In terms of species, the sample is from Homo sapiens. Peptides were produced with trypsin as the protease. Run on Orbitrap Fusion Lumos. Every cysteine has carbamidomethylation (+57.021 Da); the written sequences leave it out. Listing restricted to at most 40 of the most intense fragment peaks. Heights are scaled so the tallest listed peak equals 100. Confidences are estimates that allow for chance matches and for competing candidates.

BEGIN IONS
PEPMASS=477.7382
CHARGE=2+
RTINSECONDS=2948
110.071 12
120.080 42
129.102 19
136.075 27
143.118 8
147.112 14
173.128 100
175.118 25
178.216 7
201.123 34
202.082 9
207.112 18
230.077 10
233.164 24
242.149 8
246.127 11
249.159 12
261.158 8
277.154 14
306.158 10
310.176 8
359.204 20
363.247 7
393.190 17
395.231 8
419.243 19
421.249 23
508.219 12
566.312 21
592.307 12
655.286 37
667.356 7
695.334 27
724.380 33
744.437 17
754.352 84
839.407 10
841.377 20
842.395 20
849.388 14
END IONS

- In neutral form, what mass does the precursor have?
  953.462 Da, found by subtracting 1.00728 from the m/z and multiplying the difference by 2.

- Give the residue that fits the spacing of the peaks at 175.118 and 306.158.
  The interval measures 131.040 and matches methionine (M), residue mass 131.040.

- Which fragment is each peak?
    173.128 a2+
  754.352 y6+
  120.080 imm(F)
  655.286 y5+
  201.123 b2+
  175.118 y1+
  393.190 y3+
  508.219 y4+
  306.158 y2+

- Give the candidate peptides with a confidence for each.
  1. TVVFDSMR (confidence 0.99)

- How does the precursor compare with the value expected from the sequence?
  The calculated value is m/z 477.7393, and the resulting error is -2.3 ppm.

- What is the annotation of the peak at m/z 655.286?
  The peak at m/z 655.286 is y5+: the last 5 residues (FDSMR), charge 1+.

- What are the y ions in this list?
  y1, y2, y3, y4, y5 and y6.